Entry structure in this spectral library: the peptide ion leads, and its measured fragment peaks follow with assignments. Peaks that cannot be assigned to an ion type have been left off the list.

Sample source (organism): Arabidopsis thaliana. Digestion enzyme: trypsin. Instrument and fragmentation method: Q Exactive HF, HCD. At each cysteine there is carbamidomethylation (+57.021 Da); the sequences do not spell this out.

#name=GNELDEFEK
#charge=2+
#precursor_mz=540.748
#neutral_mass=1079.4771
|M/Z|norm. int.|annotation|
|-----|-----|-----|
|667.295|999|y5|
|172.071|735|b2|
|909.420|526|y7|
|284.087|449|b3-NH3|
|155.045|418|b2-NH3|
|423.224|361|y3|
|301.113|309|b3|
|129.102|295|y1-H2O|
|552.264|273|y4|
|147.113|261|y1|
|276.154|256|y2|
|258.143|151|y2-H2O|
|277.117|137|internal EF|
|130.086|125|y1-NH3|
|245.076|117|internal DE|
|120.081|105|Imm-F|
|534.258|86|y4-H2O|
$$$$
Confidence in the match: 0.99

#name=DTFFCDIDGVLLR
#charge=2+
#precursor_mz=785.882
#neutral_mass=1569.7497
|M/Z|norm. int.|annotation|
|-----|-----|-----|
|120.081|999|Imm-F|
|1060.545|587|y9|
|346.139|510|b3-H2O|
|900.517|375|y8|
|557.377|293|y5|
|672.404|291|y6|
|1207.612|272|y10|
|364.150|250|b3|
|401.287|190|y3|
|267.149|172|internal FF-CO|
|217.081|151|b2|
|175.119|146|y1|
|423.134|98|internal FCD|
|199.071|97|b2-H2O|
|189.087|86|a2|
|201.123|78|internal DI-CO|
|511.219|77|b4|
|295.143|71|internal FF|
|288.203|67|y2|
|133.043|63|Imm-C(cam)|
|308.108|37|internal FC|
|229.118|34|internal DI|
|276.065|30|internal CD|
|249.125|30|internal TF|
$$$$
Confidence in the match: 0.99

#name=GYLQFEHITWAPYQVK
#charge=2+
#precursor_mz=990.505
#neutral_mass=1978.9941
|M/Z|norm. int.|annotation|
|-----|-----|-----|
|634.356|999|y5|
|1346.657|469|b11|
|389.181|405|internal PYQ|
|992.512|361|y8|
|705.394|312|y6|
|147.113|293|y1|
|988.485|261|b8|
|246.182|251|y2|
|875.403|239|b7|
|1242.670|212|y10|
|221.091|208|b2|
|334.177|185|b3|
|129.102|181|y1-H2O|
|242.150|179|internal LQ|
|1105.610|177|y9|
|1371.702|171|y11|
|130.086|168|y1-NH3|
|120.081|166|Imm-F|
|136.076|155|Imm-Y|
|1089.538|146|b9|
|101.071|146|Imm-Q|
|193.098|137|a2|
|891.468|136|y7|
$$$$
Confidence in the match: 0.99

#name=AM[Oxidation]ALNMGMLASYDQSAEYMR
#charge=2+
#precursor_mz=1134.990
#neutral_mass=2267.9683
|M/Z|norm. int.|annotation|
|-----|-----|-----|
|290.117|999|b3|
|1249.509|995|y10|
|1320.552|889|y11|
|1621.702|830|y14|
|1433.637|682|y12|
|219.080|523|b2|
|999.421|391|y8|
|1752.732|356|y15|
|884.394|322|y7|
|1866.769|317|y16|
|175.119|306|y1|
|648.289|290|b6|
|403.202|273|b4|
|469.223|252|y3|
|819.326|245|b8-NH3|
|1564.674|213|y13|
|756.339|148|y6|
|1162.492|141|y9|
|598.270|128|y4|
|517.245|122|b5|
|375.208|118|a4|
|688.278|108|b7-NH3|
|949.438|93|b9|
|705.308|92|b7|
|631.264|89|b6-NH3|
|306.160|82|y2|
$$$$
Confidence in the match: 0.99